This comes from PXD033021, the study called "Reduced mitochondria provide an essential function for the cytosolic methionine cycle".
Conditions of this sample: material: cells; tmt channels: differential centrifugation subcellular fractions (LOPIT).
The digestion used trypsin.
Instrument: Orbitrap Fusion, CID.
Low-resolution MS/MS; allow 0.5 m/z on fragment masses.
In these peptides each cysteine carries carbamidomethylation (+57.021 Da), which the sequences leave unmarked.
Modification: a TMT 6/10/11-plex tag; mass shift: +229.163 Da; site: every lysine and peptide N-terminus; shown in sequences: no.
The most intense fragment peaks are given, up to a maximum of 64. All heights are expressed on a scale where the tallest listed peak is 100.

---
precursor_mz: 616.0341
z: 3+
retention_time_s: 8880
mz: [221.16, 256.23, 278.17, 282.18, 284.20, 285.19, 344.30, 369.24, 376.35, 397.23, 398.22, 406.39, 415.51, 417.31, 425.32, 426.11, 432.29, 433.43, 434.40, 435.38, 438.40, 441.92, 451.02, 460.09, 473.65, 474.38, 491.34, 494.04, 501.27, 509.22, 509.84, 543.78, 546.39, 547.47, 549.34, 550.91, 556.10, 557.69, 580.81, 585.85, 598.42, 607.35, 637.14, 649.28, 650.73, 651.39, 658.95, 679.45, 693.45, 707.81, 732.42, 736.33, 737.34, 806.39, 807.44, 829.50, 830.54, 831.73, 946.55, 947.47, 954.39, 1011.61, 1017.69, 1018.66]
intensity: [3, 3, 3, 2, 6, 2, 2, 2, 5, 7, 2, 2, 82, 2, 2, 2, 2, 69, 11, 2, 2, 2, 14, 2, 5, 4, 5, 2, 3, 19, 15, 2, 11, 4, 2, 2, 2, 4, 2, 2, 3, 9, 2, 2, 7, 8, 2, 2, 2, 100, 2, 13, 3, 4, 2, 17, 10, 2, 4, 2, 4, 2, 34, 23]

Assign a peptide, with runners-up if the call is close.
YTLEPLAPWLGK
Conf.: 0.99

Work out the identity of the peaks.
ion	m/z
b10^2+	707.81
y5^2+	415.51
y2	433.43
b7	1017.69
b7 iso1	1018.66
b7^2+	509.22
y5	829.50
y6^2+	451.02
b4	736.33
y3	546.39
y2 iso1	434.40
y5 iso1	830.54
b3	607.35
y1	376.35
y3 iso1	547.47
b6	946.55
b4 iso1	737.34
y8^2+	556.10
b6 iso1	947.47

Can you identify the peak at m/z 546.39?
What appears at m/z 546.39 is y3, namely the last 3 residues (LGK), charge 1+.

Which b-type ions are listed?
b3, b4, b6, b7 and b10.

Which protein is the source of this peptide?
Conserved oligomeric Golgi complex subunit 3 (COG3) (PAPYR_8107, A0ABQ8UBF4), residues 179 to 190.